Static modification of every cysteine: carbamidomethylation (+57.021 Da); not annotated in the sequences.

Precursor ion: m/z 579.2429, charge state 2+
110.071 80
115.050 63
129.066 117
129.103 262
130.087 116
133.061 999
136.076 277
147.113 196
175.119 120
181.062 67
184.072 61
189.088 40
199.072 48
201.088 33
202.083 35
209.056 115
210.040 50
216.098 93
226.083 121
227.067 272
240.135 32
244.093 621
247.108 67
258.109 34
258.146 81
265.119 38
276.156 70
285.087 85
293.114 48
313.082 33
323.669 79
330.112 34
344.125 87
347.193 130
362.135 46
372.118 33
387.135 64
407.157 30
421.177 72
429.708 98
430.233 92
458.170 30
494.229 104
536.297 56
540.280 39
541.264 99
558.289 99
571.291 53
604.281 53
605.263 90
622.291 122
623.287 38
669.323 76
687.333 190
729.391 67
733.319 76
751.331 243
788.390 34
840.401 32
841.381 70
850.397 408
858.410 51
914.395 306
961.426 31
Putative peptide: DQYEQM[+15.9949]AEK
Estimated probability: 99%
PTMs: oxidation on M6
Molecular formula: C47H72N12O20S
Bond coverage: 7 of 8
Protein match: Keratin, type I cytoskeletal 16 (KRT16, P08779)
Organism: Homo sapiens
Precursor neutral mass: 1156.471 Da
Order not shown by the fragments: D1-Q2
Ion assignments:
110.071 80 unknown
115.050 63 unknown
129.066 117 unknown
129.103 262 y1-H2O
130.087 116 y1-NH3
133.061 999 unknown
136.076 277 imm. Y
147.113 196 y1
175.119 120 unknown
181.062 67 unknown
184.072 61 unknown
189.088 40 unknown
199.072 48 unknown
201.088 33 internal AE
202.083 35 unknown
209.056 115 unknown
210.040 50 unknown
216.098 93 a2
226.083 121 b2-H2O
227.067 272 b2-NH3
240.135 32 unknown
244.093 621 b2
247.108 67 unknown
258.109 34 internal EQ
258.146 81 y2-H2O
265.119 38 internal YE-CO
276.156 70 y2
285.087 85 unknown
293.114 48 internal YE
313.082 33 unknown
323.669 79 unknown
330.112 34 unknown
344.125 87 unknown
347.193 130 y3
362.135 46 unknown
372.118 33 unknown
387.135 64 unknown
407.157 30 b3
421.177 72 unknown
429.708 98 unknown
430.233 92 y4-CH4SO
458.170 30 unknown
494.229 104 y4
536.297 56 unknown
540.280 39 unknown
541.264 99 unknown
558.289 99 y5-CH4SO
571.291 53 unknown
604.281 53 y5-H2O
605.263 90 y5-NH3
622.291 122 y5
623.287 38 unknown
669.323 76 unknown
687.333 190 y6-CH4SO
729.391 67 unknown
733.319 76 y6-H2O
751.331 243 y6
788.390 34 unknown
840.401 32 unknown
841.381 70 unknown
850.397 408 y7-CH4SO
858.410 51 unknown
914.395 306 y7
961.426 31 unknown

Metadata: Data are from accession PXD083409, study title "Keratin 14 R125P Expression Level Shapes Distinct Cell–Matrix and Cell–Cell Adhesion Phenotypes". Origin (species): Homo sapiens. Sample details: material: integrin adhesion complexes from keratinocytes; time: 72 h culture; extract: DTBP-crosslinked integrin adhesion complex isolation, in-gel trypsin digestion. The protease here was trypsin. Spectrometer: Q Exactive HF.